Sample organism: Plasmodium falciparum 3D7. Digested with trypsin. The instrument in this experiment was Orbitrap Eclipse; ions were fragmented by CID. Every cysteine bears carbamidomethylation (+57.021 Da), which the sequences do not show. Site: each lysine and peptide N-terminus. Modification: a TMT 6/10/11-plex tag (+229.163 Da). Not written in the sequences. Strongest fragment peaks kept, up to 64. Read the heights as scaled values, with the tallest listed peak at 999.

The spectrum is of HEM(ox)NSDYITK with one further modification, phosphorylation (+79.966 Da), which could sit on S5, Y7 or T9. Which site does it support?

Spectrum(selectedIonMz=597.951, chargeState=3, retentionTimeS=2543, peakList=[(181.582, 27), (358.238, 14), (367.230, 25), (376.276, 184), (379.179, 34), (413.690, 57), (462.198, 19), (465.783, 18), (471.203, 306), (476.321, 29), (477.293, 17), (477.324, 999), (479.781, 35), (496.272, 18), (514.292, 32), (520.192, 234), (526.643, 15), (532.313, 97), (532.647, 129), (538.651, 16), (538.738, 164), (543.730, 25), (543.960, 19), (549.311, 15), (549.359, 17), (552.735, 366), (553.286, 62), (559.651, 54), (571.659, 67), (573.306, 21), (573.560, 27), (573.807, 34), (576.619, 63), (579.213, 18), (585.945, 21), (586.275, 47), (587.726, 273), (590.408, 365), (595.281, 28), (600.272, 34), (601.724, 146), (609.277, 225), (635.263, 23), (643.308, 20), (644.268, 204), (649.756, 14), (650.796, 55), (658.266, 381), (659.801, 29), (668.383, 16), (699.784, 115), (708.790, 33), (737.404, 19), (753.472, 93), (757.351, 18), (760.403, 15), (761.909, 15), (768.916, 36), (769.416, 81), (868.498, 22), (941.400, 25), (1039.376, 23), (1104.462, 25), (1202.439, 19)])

S5 accounts for b6²⁺ at 520.192, y4 at 753.472 and b6 at 1039.376, which Y7 cannot do. Ion(s) y2 at 477.324, y3 at 590.408 and b8²⁺ at 658.266: match for S5, no match for T9. It is on S5, making the peptide HEM(ox)NS(ph)DYITK.

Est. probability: 99%
Labelled peaks: 367.230 -> b1, 376.276 -> y1, 379.179 -> b4²⁺, 413.690 -> b5-H3PO4²⁺, 471.203 -> b6-H3PO4²⁺, 477.324 -> y2, 496.272 -> b2, 520.192 -> b6²⁺, 552.735 -> b7-H3PO4²⁺, 576.619 -> prec-CH4SO³⁺, 590.408 -> y3, 601.724 -> b7²⁺, 609.277 -> b8-H3PO4²⁺, 643.308 -> b3, 649.756 -> b8-NH3²⁺, 658.266 -> b8²⁺, 659.801 -> b9-H3PO4²⁺, 699.784 -> b9-H2O²⁺, 708.790 -> b9²⁺, 753.472 -> y4, 757.351 -> b4, 868.498 -> y5, 941.400 -> b6-H3PO4, 1039.376 -> b6, 1104.462 -> b7-H3PO4, 1202.439 -> b7